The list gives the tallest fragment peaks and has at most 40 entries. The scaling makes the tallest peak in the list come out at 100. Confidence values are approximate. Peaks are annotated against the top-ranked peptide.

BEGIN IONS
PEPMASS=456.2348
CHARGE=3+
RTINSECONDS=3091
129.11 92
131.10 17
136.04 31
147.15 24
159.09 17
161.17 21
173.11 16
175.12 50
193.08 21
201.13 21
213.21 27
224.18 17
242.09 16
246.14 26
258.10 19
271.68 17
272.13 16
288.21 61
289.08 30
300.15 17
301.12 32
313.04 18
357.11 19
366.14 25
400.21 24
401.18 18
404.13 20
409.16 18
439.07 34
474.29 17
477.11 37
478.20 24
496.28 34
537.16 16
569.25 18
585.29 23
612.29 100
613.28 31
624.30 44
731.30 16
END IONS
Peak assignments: {"y1": 147.15, "y4": 537.16, "y5": 624.30, "b2": 301.12, "b3": 400.21, "y1-H2O": 129.11, "b5 or y10++": 612.29, "immonium Y": 136.04}
Candidate: (carb)-TRVPDMSAYRK
Reliability: 70%
Other possibilities: none
Observed mass: 1365.683 Da

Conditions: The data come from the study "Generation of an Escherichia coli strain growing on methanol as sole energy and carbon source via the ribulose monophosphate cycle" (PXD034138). The biological source of the sample is Escherichia coli. The sample: material: cells. The peptides result from digestion with trypsin. Instrument for these spectra: Orbitrap Fusion Lumos. The fragment scans are low resolution (about ±0.5 m/z).